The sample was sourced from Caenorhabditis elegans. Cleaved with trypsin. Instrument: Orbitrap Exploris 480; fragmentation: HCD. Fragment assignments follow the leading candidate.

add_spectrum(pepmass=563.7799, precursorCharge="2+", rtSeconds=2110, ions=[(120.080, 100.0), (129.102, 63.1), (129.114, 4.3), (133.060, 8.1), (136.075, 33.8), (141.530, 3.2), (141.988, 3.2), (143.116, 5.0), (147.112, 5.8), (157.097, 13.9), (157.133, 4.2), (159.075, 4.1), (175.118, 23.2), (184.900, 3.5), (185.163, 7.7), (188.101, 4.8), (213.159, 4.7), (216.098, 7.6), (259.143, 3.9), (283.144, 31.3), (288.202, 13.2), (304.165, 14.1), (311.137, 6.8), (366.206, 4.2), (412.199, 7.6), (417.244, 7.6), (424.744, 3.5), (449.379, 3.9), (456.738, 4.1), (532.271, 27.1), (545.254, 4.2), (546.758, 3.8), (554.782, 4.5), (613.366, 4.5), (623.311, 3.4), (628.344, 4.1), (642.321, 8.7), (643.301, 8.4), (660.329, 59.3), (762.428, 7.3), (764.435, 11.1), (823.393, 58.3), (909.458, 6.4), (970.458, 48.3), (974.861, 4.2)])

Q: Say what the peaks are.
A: 175.118 [y1 +R] | 288.202 [y2 +L] | 417.244 [y3 +E] | 532.271 [y4 +D] | 660.329 [y5 +Q] | 823.393 [y6 +Y] | 412.199 [y6++] | 970.458 [y7 +F] | 157.097 [b2 +GV] | 304.165 [b3 +F] | 642.321 [y5-H2O] | 643.301 [y5-NH3] | 129.102 [a2] | 283.144 [internal-FY-CO] | 311.137 [internal-FY] | 120.080 [imm F] | 129.114 [imm R] | 136.075 [imm Y]

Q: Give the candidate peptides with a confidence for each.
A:
1. GVFYQDELR (0.99)

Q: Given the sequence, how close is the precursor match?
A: Computed m/z 563.7800, giving -0.2 ppm error.